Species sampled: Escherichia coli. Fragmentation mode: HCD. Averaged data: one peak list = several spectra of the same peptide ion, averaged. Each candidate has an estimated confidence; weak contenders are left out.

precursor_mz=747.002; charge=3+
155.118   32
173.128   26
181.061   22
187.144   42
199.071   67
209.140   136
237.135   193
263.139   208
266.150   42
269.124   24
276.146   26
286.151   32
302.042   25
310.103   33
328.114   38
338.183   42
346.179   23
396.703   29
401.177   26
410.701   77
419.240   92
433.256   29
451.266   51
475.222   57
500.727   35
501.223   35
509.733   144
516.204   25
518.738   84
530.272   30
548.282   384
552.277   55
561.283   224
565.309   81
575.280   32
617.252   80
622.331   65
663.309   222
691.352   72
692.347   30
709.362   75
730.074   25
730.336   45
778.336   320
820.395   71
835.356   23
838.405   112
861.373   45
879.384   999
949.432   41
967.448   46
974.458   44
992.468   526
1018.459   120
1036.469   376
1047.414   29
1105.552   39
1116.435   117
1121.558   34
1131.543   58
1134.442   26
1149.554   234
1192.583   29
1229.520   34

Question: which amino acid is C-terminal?
The residue is phenylalanine (F).

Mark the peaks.
a2 = 209.140 | b2 = 237.135 | y2 = 263.139 | internal ER = 286.151 | b3 = 338.183 | b7-H3PO4++ = 346.179 | internal DER = 401.177 | b8-H3PO4++ = 410.701 | y3 = 419.240 | b4-H2O = 433.256 | b4 = 451.266 | b9-H3PO4++ = 475.222 | internal DDER = 516.204 | b10-H3PO4++ = 518.738 | y4-H2O = 530.272 | y4 = 548.282 | b5 = 565.309 | b11-H3PO4++ = 575.280 | b6 = 622.331 | y5 = 663.309 | b7-H3PO4 = 691.352 | b7-H3PO4 isotope = 692.347 | y6 = 778.336 | b8-H3PO4 = 820.395 | y7-H2O = 861.373 | y7 = 879.384 | b9-H3PO4 = 949.432 | y8-H2O = 974.458 | y8 = 992.468 | b10-H3PO4 = 1036.469 | b9 = 1047.414 | y9 = 1105.552 | b10-H2O = 1116.435 | b10 = 1134.442 | b11-H3PO4 = 1149.554 | y10 = 1192.583 | b11-H2O = 1229.520

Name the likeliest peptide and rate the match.
HVTLNGS[Phospho]EESIITDDERPF
Estimated confidence: 98%
Also possible: none close

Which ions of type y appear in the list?
y2, y3, y4, y5, y6, y7, y8, y9 and y10.

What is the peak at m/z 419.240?
The ion at m/z 419.240 is y3, corresponding to the last 3 residues (RPF), charge 1+.

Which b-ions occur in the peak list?
b2, b3, b4, b5, b6, b9 and b10.

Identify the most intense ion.
m/z 879.384 is due to y7, that is, the last 7 residues (TDDERPF), charge 1+.